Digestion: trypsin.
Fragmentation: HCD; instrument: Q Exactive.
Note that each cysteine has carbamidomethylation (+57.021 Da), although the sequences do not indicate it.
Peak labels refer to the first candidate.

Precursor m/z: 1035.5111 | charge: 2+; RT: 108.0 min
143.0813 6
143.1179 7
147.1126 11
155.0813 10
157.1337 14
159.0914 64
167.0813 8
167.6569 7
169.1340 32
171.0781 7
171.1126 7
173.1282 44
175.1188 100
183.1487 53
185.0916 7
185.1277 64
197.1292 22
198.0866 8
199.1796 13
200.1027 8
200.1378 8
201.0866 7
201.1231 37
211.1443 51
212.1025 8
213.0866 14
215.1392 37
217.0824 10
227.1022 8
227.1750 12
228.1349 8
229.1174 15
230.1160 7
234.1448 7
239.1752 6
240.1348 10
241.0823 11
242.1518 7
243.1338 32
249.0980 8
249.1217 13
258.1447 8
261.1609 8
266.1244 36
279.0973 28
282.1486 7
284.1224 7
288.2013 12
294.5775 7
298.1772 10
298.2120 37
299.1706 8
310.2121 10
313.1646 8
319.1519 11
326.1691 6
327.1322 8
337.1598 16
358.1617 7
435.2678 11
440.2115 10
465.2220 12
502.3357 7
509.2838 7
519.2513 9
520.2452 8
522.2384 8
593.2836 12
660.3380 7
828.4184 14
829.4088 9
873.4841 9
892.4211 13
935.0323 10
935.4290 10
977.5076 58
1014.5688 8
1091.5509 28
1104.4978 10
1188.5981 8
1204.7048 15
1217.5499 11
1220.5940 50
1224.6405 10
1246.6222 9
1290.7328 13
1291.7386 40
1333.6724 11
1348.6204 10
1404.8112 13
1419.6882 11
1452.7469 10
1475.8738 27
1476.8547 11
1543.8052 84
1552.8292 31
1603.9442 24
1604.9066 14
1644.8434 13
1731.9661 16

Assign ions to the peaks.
{"175.1188": "y1", "279.0973": "b2", "288.2013": "y2", "435.2678": "y3", "977.5076": "y9", "1091.5509": "y10", "1220.5940": "y11", "1333.6724": "y12", "1348.6204": "b12", "1543.8052": "y14", "1644.8434": "y15"}

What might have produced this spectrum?
- YDFTPLIENPSATGEFLR [99%]

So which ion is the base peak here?
The peak at m/z 175.1188 belongs to y1, i.e. the last residue (R), charge 1+.

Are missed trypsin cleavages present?
None were missed.